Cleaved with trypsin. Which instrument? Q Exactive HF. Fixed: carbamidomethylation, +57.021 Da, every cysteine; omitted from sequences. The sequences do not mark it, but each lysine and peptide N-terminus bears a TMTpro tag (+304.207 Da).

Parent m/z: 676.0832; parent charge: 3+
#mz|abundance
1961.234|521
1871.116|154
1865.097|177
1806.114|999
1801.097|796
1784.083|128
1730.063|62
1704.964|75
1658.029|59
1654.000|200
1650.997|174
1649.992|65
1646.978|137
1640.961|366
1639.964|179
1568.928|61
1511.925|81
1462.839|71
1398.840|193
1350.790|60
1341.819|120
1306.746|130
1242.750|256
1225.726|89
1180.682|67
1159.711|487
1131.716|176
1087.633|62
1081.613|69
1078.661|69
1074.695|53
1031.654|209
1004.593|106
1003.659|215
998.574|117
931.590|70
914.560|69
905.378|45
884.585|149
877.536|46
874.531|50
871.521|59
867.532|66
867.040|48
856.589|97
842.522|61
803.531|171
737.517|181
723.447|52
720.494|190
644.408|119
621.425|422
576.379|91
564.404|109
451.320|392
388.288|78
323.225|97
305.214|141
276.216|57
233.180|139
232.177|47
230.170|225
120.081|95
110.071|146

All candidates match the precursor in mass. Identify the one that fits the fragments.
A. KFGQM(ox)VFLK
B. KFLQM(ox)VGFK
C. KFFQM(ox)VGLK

Option C, KFFQM(ox)VGLK.

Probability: 0.99
Peaks accounted for: 120.081 = imm F; 305.214 = cleaved tag; 451.320 = y1; 564.404 = y2; 621.425 = y3; 720.494 = y4; 737.517 = b1; 803.531 = y5-CH4SO; 856.589 = a2; 867.532 = y5; 884.585 = b2; 931.590 = y6-CH4SO; 1003.659 = a3; 1031.654 = b3; 1078.661 = y7-CH4SO; 1131.716 = a4; 1159.711 = b4; 1225.726 = y8-CH4SO; 1242.750 = b5-CH4SO; 1306.746 = b5; 1341.819 = b6-CH4SO; 1398.840 = b7-CH4SO; 1462.839 = b7; 1511.925 = b8-CH4SO